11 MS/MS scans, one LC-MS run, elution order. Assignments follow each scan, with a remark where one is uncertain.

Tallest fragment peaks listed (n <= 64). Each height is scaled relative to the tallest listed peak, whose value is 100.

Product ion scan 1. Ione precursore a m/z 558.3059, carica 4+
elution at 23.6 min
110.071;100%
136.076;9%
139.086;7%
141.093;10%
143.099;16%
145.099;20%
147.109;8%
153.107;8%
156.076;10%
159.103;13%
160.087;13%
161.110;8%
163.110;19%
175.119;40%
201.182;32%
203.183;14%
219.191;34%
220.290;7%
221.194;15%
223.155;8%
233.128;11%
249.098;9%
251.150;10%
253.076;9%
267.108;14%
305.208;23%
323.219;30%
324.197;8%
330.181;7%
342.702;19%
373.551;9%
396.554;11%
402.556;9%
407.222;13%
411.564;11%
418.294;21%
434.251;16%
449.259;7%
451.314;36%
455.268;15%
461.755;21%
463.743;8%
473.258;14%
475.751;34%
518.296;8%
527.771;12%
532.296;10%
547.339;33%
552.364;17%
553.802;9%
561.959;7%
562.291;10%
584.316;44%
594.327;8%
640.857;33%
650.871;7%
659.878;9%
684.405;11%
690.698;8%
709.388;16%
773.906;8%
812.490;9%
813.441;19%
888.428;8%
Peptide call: no peptide assigned

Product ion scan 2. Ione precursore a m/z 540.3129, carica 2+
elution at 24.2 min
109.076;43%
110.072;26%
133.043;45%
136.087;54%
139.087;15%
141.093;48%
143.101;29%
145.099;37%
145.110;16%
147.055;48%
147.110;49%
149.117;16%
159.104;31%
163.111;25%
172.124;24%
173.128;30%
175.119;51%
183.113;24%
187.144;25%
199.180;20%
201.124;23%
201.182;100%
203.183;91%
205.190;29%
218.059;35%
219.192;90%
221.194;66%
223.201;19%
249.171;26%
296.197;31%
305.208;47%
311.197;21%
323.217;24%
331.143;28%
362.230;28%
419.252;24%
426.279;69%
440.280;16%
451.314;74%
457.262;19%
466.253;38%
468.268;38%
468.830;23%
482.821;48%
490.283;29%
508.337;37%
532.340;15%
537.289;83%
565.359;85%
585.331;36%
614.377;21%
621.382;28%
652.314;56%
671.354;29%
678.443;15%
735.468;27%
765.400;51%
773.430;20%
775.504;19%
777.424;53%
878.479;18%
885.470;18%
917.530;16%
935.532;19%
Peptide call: LAC[Carbamidomethyl]GLGGK[iTRAQ8plex]
ID confidence: 85%
Formula: C39[13C]7H82N13[15N]O13S
What each peak is:
* 451.314 = y1
* 508.337 = y2
* 565.359 = y3
* 678.443 = y4
* 735.468 = y5
* 878.479 = y6-NH3
* 133.043 = imm C(cam)

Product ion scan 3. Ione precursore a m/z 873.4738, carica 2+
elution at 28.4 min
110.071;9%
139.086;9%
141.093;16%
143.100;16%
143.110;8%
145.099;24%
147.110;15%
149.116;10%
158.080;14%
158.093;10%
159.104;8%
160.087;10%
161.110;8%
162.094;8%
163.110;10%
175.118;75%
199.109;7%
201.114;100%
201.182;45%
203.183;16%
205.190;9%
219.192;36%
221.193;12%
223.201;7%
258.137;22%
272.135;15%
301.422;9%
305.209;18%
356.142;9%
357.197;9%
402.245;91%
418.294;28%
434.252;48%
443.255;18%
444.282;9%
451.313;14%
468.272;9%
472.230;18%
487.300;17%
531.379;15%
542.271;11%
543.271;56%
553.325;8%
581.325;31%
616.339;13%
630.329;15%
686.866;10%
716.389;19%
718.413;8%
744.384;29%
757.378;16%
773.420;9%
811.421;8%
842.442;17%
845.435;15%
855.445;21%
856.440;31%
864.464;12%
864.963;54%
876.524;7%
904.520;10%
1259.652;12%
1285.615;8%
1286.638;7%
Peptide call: [iTRAQ8plex]-RQESVPEELAGAR
ID confidence: 99%
Formula: C66[13C]7H124N23[15N]O25
What each peak is:
* 175.118 = y1
* 487.300 = y5
* 616.339 = y6
* 842.442 = y8
* 1285.615 = y12
* 718.413 = b3
* 904.520 = b5
* 1259.652 = b8
* 630.329 = b8²⁺
* 686.866 = b9²⁺
* 158.093 = y1-NH3
* 876.524 = a5
* 864.464 = precursor-H2O²⁺
* 864.963 = precursor-NH3²⁺
* 356.142 = int. PEE
* 305.209 = whole tag

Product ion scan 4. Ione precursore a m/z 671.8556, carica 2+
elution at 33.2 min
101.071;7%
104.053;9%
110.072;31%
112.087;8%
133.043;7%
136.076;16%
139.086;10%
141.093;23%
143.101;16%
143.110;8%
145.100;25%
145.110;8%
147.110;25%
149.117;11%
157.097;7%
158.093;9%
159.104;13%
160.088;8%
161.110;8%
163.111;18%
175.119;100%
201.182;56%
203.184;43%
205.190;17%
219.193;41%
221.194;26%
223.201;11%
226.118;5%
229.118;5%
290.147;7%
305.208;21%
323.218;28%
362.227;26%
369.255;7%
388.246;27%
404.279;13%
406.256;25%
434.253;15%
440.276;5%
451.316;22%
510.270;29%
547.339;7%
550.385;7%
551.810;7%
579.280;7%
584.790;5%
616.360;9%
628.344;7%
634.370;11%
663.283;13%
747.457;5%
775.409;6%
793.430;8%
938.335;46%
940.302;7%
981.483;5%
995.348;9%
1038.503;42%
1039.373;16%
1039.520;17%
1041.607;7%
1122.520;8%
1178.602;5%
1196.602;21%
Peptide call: [iTRAQ8plex]-GGC[Carbamidomethyl]ITFVER
ID confidence: 98%
Formula: C51[13C]7H95N16[15N]O17S
What each peak is:
* 175.119 = y1
* 981.483 = y8
* 362.227 = b1
* 579.280 = b3
* 793.430 = b5
* 158.093 = y1-NH3
* 775.409 = b5-H2O
* 112.087 = imm R-NH3
* 133.043 = imm C(cam)

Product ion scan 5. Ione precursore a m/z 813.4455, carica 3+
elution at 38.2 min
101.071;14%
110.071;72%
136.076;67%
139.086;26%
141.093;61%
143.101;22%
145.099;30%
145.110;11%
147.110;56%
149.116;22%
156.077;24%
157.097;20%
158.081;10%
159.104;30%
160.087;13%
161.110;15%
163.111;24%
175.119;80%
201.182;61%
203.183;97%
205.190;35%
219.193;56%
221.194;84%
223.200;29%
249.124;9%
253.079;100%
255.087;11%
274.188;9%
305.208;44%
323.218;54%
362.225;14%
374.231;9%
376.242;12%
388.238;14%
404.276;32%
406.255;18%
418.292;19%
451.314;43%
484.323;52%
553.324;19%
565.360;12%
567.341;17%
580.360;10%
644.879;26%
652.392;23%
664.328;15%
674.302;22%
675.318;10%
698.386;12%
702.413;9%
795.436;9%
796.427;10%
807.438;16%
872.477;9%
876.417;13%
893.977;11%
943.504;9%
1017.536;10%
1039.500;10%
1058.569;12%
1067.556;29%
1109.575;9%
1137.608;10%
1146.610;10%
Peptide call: [iTRAQ8plex]-TFVYGYDENK[iTRAQ8plex]EPIVR
ID confidence: 99%
Formula: C98[13C]14H172N26[15N]2O32
What each peak is:
* 175.119 = y1
* 274.188 = y2
* 484.323 = y4
* 580.360 = y7²⁺
* 644.879 = y8²⁺
* 893.977 = y12²⁺
* 943.504 = y13²⁺
* 406.255 = b1
* 553.324 = b2
* 652.392 = b3
* 872.477 = b5
* 1017.536 = b6-H2O
* 807.438 = precursor-H2O³⁺
* 136.076 = imm Y

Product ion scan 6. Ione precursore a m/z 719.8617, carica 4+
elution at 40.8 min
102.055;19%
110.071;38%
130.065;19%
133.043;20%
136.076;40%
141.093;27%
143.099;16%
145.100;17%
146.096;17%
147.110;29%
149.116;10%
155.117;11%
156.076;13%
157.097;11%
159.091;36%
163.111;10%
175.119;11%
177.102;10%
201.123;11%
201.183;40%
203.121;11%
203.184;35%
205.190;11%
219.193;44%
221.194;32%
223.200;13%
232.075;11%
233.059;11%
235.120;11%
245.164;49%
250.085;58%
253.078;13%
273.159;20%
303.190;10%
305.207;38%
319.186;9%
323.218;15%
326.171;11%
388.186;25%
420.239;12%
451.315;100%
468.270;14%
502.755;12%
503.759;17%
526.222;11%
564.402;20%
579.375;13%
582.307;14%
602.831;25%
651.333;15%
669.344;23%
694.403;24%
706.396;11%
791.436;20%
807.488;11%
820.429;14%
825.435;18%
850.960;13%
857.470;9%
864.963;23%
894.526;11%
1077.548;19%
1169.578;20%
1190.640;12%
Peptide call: [iTRAQ8plex]-YNSVGFEDNLNDPHLDQYK[iTRAQ8plex]
ID confidence: 80%
What each peak is:
* 451.315 = y1
* 857.470 = y4
* 602.831 = y7²⁺
* 468.270 = b1
* 669.344 = b3
* 825.435 = b5
* 651.333 = b3-H2O
* 102.055 = imm E
* 110.071 = imm H
* 136.076 = imm Y

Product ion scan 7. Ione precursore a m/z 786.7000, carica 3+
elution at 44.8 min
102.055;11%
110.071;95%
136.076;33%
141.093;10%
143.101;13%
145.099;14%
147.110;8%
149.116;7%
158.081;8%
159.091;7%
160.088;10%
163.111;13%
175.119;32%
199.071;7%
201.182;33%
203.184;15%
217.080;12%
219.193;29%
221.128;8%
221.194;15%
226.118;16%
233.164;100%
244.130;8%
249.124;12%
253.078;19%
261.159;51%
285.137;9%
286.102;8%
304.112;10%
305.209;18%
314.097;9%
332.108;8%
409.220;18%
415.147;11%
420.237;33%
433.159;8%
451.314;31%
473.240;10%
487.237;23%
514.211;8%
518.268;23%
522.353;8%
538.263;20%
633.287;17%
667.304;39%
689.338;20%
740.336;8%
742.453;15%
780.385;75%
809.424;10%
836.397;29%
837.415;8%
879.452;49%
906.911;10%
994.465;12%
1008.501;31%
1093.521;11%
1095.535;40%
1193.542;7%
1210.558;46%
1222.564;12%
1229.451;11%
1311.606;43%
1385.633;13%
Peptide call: [iTRAQ8plex]-N[Deamidated]GPDFHYEVDVFDANTGR
ID confidence: 99%
Formula: C97[13C]7H148N27[15N]O35
What each peak is:
* 175.119 = y1
* 518.268 = y5
* 633.287 = y6
* 994.465 = y9
* 1093.521 = y10
* 1222.564 = y11
* 1385.633 = y12
* 420.237 = b1
* 689.338 = b4
* 836.397 = b5
* 487.237 = b6²⁺
* 740.336 = b10²⁺
* 538.263 = y10-H2O²⁺
* 102.055 = imm E
* 110.071 = imm H
* 136.076 = imm Y

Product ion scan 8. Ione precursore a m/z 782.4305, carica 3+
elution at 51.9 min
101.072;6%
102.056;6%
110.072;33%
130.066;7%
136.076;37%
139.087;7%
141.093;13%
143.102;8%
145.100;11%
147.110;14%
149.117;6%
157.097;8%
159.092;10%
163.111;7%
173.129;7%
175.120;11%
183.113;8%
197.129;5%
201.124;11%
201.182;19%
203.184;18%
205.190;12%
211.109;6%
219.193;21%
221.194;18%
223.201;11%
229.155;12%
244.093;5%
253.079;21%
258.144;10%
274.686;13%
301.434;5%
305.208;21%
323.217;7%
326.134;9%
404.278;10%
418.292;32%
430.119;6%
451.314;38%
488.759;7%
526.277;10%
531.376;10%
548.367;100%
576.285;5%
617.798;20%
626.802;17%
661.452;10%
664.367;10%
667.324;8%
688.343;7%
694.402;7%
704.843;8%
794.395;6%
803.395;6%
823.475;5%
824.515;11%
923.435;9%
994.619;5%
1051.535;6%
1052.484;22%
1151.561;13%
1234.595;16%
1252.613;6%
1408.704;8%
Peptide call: [iTRAQ8plex]-IMN[Deamidated]SGDEVTVGLYLPK[iTRAQ8plex]
ID confidence: 95%
Formula: C91[13C]14H173N23[15N]2O32S
What each peak is:
* 451.314 = y1
* 548.367 = y2
* 274.686 = y2²⁺
* 661.452 = y3
* 824.515 = y4
* 994.619 = y6
* 418.292 = b1
* 664.367 = b3
* 923.435 = b6
* 1052.484 = b7
* 1151.561 = b8
* 1252.613 = b9
* 1408.704 = b11
* 1234.595 = b9-H2O
* 258.144 = int. TVG
* 102.056 = imm E
* 136.076 = imm Y

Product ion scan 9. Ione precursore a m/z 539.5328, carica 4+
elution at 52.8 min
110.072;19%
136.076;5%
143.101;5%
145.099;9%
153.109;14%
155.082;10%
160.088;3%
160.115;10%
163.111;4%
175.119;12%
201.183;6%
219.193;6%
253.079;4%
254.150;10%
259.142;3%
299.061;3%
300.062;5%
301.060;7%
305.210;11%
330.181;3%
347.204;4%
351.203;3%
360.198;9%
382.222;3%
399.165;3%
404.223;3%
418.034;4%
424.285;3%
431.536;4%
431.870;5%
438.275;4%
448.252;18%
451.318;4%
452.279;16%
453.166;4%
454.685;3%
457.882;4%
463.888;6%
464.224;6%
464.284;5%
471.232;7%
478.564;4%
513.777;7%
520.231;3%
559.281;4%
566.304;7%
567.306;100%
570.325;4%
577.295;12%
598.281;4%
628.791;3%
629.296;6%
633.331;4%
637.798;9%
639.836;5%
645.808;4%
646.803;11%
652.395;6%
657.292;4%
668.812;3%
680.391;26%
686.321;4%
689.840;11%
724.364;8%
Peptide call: [iTRAQ8plex]-FDLPPGVLEHFETATR plus a sodium ion in place of a proton (+21.982 Da), site not determined
ID confidence: 90%
What each peak is:
* 175.119 = y1
* 347.204 = y3
* 448.252 = y4
* 577.295 = y5
* 724.364 = y6
* 689.840 = y12²⁺
* 452.279 = b1
* 567.306 = b2
* 680.391 = b3
* 259.142 = y2-NH3
* 330.181 = y3-NH3
* 559.281 = y5-H2O
* 424.285 = a1
* 652.395 = a3
* 155.082 = int. PG
* 254.150 = int. PGV
* 351.203 = int. PPGV
* 464.284 = int. PPGVL
* 110.072 = imm H
* 305.210 = whole tag

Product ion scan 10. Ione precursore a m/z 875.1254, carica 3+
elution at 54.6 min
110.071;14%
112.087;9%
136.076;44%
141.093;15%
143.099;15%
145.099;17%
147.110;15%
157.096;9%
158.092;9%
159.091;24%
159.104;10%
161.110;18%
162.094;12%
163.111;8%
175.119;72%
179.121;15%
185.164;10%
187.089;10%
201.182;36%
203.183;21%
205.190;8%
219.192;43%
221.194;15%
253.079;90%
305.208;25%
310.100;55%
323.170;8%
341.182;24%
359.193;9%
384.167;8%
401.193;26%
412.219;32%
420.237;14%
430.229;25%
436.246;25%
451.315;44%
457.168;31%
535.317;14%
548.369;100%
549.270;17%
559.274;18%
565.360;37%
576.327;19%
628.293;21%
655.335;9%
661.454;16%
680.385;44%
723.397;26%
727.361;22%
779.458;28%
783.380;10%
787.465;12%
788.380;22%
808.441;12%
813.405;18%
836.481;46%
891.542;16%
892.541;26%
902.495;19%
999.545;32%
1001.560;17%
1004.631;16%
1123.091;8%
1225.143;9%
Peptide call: [iTRAQ8plex]-DGVFIYFEDNAGVIVN[Deamidated]NK[iTRAQ8plex]
ID confidence: 98%
Formula: C106[13C]14H183N27[15N]2O36
What each peak is:
* 451.315 = y1
* 565.360 = y2
* 680.385 = y3
* 779.458 = y4
* 892.541 = y5
* 420.237 = b1
* 576.327 = b3
* 723.397 = b4
* 836.481 = b5
* 999.545 = b6
* 136.076 = imm Y

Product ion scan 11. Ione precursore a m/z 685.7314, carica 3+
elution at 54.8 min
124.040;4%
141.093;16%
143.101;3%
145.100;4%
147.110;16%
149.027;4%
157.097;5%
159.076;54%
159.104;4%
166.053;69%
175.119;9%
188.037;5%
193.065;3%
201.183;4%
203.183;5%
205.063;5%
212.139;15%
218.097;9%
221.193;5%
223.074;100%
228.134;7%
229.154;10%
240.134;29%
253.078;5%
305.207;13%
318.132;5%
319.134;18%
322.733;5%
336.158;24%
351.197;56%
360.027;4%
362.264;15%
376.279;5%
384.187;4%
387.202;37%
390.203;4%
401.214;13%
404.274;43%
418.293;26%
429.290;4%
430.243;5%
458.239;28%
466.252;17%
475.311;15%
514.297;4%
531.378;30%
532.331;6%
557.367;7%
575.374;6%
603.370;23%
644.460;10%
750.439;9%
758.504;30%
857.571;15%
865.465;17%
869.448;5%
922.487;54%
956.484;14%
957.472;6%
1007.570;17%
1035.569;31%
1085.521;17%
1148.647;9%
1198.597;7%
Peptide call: [iTRAQ8plex]-IIINVIESGS[Dehydrated]QTLPER
ID confidence: 45%
Runners-up: [iTRAQ8plex]-IIINVIESGSQT[Dehydrated]LPER, probability 35%; [iTRAQ8plex]-IIINVIES[Dehydrated]GSQTLPER, probability 10%
The fragments leave the site open.
What each peak is under the best match:
* 175.119 = y1
* 401.214 = y3
* 514.297 = y4
* 869.448 = y8
* 956.484 = y9
* 1085.521 = y10
* 1198.597 = y11
* 418.293 = b1
* 531.378 = b2
* 644.460 = b3
* 758.504 = b4
* 857.571 = b5
* 384.187 = y3-NH3

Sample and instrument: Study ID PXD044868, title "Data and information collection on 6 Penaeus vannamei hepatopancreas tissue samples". Origin (species): Penaeus vannamei. Experimental condition: material: hepatopancreas; treatment: white spot syndrome virus infection; time: 12 h post infection. Digestion enzyme: trypsin. MS/MS acquired on Q Exactive HF.